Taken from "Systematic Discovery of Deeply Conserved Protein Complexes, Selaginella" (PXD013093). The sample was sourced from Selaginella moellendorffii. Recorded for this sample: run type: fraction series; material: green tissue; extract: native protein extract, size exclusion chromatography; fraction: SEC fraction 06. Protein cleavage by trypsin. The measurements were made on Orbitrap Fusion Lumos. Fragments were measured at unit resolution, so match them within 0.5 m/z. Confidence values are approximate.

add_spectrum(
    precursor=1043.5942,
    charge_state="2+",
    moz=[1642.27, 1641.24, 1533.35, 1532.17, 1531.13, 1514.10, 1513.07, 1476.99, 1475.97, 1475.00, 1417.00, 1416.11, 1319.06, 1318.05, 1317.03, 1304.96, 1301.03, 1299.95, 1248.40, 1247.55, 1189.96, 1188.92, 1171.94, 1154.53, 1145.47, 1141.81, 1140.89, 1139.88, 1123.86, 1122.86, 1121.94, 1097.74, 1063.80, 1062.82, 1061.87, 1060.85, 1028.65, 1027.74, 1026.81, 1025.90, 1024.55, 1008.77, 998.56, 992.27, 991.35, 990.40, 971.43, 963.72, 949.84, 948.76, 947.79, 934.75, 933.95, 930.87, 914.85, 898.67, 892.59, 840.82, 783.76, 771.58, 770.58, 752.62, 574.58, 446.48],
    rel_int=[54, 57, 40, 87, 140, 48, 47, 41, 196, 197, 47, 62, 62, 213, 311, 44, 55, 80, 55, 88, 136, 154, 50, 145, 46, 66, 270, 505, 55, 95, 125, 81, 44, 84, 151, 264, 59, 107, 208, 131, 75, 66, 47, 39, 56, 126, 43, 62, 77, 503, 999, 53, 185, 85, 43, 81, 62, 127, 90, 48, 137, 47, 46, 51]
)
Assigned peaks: y4 (446.48); y5 (574.58); b7-18 (752.62); b7 (770.58); b7 isotope (771.58); b8 (898.67); y16(2+) (930.87); y8 (947.79); y8 isotope (948.76); b9-18 (1008.77); b9 (1026.81); b9 isotope (1027.74); y9 (1060.85); y9 isotope (1061.87); b10-18 (1121.94); b10 (1139.88); b10 isotope (1140.89); y10-17 (1171.94); y10 (1188.92); y10 isotope (1189.96); y11-17 (1299.95); y11-17 isotope (1301.03); y11 (1317.03); y11 isotope (1318.05); y12 (1416.11); y12 isotope (1417.00); y13-17 (1514.10); y13 (1531.13); y13 isotope (1532.17); b14 (1641.24); b14 isotope (1642.27)
Peptide matches:
  IITEVDVQQLPYLQSIVK (prob. 99%)
PTMs: none; Mass error: +0.8 ppm; Neutral mass: 2085.174 Da; Order not fixed by the main ion series: T3-V5, P11-L13, S15-K18